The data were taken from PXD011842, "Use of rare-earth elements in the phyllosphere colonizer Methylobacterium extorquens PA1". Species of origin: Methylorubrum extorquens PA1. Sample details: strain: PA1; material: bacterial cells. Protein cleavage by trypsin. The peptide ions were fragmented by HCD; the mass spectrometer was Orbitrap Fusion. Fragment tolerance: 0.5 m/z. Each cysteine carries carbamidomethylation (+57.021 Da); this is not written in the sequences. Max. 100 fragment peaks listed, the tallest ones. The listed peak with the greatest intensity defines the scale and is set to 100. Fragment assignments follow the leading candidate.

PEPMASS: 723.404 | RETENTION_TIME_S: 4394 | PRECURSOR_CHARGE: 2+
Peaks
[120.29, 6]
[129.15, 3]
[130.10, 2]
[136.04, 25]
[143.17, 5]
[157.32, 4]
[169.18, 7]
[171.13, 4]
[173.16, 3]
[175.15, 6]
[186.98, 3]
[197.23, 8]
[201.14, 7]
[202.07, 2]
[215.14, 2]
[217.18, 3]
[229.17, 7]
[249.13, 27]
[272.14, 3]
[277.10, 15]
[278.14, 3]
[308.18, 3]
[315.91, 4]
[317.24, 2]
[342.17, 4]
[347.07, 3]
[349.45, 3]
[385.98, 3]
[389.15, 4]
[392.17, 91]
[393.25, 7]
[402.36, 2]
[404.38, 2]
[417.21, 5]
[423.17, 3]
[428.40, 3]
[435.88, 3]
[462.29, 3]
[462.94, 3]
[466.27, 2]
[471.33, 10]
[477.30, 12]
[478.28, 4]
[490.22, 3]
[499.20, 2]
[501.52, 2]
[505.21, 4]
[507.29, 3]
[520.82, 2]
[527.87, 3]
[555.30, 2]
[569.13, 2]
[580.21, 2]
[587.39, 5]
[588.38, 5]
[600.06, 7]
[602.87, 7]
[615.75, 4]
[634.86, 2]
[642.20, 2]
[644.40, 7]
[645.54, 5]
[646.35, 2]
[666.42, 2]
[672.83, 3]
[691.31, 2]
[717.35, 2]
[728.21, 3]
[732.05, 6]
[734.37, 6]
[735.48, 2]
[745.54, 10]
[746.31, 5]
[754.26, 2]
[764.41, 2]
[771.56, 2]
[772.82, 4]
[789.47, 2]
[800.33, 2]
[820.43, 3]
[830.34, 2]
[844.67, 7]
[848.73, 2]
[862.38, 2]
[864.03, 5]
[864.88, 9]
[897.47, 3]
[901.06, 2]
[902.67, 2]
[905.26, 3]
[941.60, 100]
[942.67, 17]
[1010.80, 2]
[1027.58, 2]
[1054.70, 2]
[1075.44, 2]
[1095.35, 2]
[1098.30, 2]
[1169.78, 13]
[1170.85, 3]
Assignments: 175.15 -> y1 +R; 587.39 -> y5; 644.40 -> y6 +G; 745.54 -> y7 +T; 941.60 -> y9 +PV; 471.33 -> y9++; 1054.70 -> y10 +L; 1169.78 -> y11 +D; 277.10 -> b2 +YL; 392.17 -> b3 +D; 505.21 -> b4 +L; 249.13 -> a2; 477.30 -> a4; 393.25 -> b3 iso1; 942.67 -> y9 iso1; 1170.85 -> y11 iso1
Putative peptide: YLDLPVTGPTLTR
P(correct): 0.99
Monoisotopic mass: 1444.7926 Da
Matched intensity: 52%
Bond coverage: 7 of 12
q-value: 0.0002
Observed mass: 1444.793 Da
Order not fixed by the main ion series: Y1-L2, P5-V6, P9-T12